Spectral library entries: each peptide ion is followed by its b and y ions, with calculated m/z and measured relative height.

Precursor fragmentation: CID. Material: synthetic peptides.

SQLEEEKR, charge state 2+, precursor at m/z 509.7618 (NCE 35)
175.119 119 y1
216.098 438 b2
281.153 6 y4^2
303.214 417 y2
329.182 116 b3
402.217 309 y6^2
422.706 18 b7^2
432.257 141 y3
458.225 194 b4
466.246 99 y7^2
561.299 300 y4
587.267 45 b5
690.342 625 y5
716.310 136 b6
803.426 999 y6
844.405 38 b7
931.484 3 y7

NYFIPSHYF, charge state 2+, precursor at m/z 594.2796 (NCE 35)
277.124 25 y4^2
278.114 227 b2
329.150 20 y2
425.182 381 b3
430.208 256 b7^2
466.208 40 y3
511.740 698 b8^2
537.258 70 y8^2
538.266 880 b4
553.241 40 y4
650.293 999 y5
763.377 203 y6
859.410 21 b7
910.446 597 y7
1022.473 84 b8

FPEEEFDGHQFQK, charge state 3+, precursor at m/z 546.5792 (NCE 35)
245.128 72 b2
275.171 14 y2
275.653 11 y4^2
344.182 24 y5^2
372.693 509 y6^2
374.171 41 b3
422.240 49 y3
430.206 64 y7^2
503.214 31 b4
503.741 117 y8^2
550.298 32 y4
568.262 82 y9^2
608.749 66 b10^2
632.256 195 b5
632.783 195 y10^2
682.283 49 b11^2
687.357 12 y5
697.305 816 y11^2
744.379 45 y6
745.831 999 y12^2
779.325 14 b6
859.406 21 y7
894.352 195 b7
951.373 23 b8
1006.474 16 y8
1088.432 8 b9
1135.517 10 y9
1216.491 5 b10
1264.559 1 y10
1363.559 1 b11